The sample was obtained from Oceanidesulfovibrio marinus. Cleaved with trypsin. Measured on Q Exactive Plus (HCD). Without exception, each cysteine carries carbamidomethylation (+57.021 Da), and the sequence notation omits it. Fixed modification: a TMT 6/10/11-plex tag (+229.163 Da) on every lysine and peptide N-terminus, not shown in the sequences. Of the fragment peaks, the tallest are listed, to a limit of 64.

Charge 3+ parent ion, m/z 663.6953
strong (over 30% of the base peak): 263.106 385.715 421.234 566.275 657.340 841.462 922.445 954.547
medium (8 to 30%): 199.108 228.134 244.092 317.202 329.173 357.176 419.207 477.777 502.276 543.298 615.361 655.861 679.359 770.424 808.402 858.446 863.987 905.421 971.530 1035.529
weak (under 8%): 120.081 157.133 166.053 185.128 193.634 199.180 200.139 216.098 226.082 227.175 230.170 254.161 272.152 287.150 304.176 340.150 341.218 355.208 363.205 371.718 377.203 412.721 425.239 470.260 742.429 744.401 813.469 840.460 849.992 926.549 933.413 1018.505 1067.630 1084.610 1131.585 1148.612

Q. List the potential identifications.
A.
1. SPENLALLNEIFRPM[+15.9949], 0.99

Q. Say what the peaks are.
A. 120.08 (Imm-F); 157.13 (int(LA-CO)); 166.05 (y1); 185.13 (int(LA)); 199.11 (y2-CH4SO); 199.18 (int(LL-CO)); 200.14 (int(NL-CO)); 216.10 (int(EN-CO)); 226.08 (int(EN-H2O)); 227.18 (int(LL)); 228.13 (int(NL)); 230.17 (cleaved tag); 244.09 (int(EN)); 254.16 (int(RP)); 263.11 (y2); 304.18 (int(FR)); 317.20 (b1); 341.22 (int(LLN)); 355.21 (y3-CH4SO); 357.18 (int(ENL)); 419.21 (y3); 470.26 (int(LLNE)); 502.28 (y4-CH4SO); 543.30 (b3); 566.28 (y4); 615.36 (y5-CH4SO); 657.34 (b4); 679.36 (y5); 742.43 (a5); 744.40 (y6-CH4SO); 770.42 (b5); 808.40 (y6); 813.47 (a6); 841.46 (b6); 858.45 (y7-CH4SO); 863.99 (b13++); 905.42 (y7-NH3); 922.45 (y7); 926.55 (a7); 954.55 (b7); 971.53 (y8-CH4SO); 1018.51 (y8-NH3); 1035.53 (y8); 1067.63 (b8); 1084.61 (y9-CH4SO); 1131.59 (y9-NH3); 1148.61 (y9)

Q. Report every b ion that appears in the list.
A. b1, b3, b4, b5, b6, b7, b8 and b13.

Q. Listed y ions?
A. y1, y2, y3, y4, y5, y6, y7, y8 and y9.